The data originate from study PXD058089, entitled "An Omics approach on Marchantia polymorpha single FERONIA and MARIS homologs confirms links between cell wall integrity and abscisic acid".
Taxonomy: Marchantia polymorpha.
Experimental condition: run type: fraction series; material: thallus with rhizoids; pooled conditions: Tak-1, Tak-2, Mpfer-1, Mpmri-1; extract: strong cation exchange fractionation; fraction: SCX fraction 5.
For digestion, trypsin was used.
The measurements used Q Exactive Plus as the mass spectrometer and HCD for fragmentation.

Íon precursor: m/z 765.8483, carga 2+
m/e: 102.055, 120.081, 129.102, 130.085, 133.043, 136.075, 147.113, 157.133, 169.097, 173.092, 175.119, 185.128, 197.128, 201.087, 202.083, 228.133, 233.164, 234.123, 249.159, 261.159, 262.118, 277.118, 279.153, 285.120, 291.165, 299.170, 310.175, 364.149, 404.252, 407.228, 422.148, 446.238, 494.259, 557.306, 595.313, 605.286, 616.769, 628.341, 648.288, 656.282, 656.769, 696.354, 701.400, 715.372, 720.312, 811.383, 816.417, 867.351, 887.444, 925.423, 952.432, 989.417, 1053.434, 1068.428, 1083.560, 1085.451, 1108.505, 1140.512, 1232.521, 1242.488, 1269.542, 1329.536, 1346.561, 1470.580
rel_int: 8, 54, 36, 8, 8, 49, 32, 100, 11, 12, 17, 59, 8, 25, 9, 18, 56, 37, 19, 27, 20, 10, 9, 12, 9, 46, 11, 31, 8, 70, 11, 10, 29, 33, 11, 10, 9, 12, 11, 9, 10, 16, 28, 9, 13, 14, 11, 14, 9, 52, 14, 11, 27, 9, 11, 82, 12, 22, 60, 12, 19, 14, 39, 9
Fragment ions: 157.133 a_2, 1085.451 y_9, 407.228 y_3, 1232.521 y_10, 185.128 b_2, 120.081 imm(F), 925.423 y_8, 136.075 imm(Y), 299.170 b_3, 1346.561 y_11, 234.123 internal-NF-CO, 129.102 y_1-H2O, 147.113 y_1, 494.259 y_4, 262.118 internal-NF, 228.133 internal-LN, 696.354 y_6, 811.383 y_7, 1329.536 y_11-NH3, 720.312 b_6, 422.148 internal-NFC[Carbamidomethyl], 310.175 y_2, 446.238 b_4, 616.769 y_10^2, 1068.428 y_9-NH3, 130.085 y_1-NH3, 133.043 imm(C(cam))
Proposed sequence: ALNFC[Carbamidomethyl]NDTTSPYK (0.99)
Modifications: carbamidomethylation on C5
Formula: C66H99N17O23S
Monoisotopic mass: 1529.6820 Da
Error: +0.0 ppm
Cleavages seen: 10 of 12
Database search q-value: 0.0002
Neutral mass: 1529.682 Da
Order not shown by the fragments: A1-L2